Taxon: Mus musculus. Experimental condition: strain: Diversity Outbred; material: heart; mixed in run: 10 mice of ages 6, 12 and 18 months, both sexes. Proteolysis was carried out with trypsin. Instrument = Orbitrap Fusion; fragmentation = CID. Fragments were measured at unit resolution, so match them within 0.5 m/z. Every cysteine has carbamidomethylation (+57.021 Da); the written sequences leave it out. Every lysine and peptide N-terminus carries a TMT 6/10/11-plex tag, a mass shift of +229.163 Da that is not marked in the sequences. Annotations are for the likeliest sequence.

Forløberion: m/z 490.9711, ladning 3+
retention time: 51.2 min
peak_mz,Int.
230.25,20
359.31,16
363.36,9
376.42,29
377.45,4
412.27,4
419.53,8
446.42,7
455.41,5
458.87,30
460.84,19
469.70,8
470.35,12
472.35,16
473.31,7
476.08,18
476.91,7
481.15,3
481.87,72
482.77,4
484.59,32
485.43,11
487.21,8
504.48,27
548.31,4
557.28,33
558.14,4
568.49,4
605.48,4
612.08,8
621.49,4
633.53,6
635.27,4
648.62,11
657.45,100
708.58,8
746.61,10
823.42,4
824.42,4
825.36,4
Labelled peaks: y1 = 376.42, y2 = 504.48, y3 = 633.53, y4 = 746.61, y7++ = 557.28, b1 = 359.31, b2 = 472.35, b4++ = 363.36, b6++ = 484.59, b4-NH3 = 708.58, y1 isotope = 377.45, b2 isotope = 473.31
Candidates, best first:
- ELPRLEQK, 0.99
Modified residues: only the fixed ones
Mass error: -3.9 ppm
Intensity explained: 33%
Cleavages seen: 6 of 7
Species: Mus musculus
Observed mass: 1469.891 Da
Stretches of unproven order: P3-R4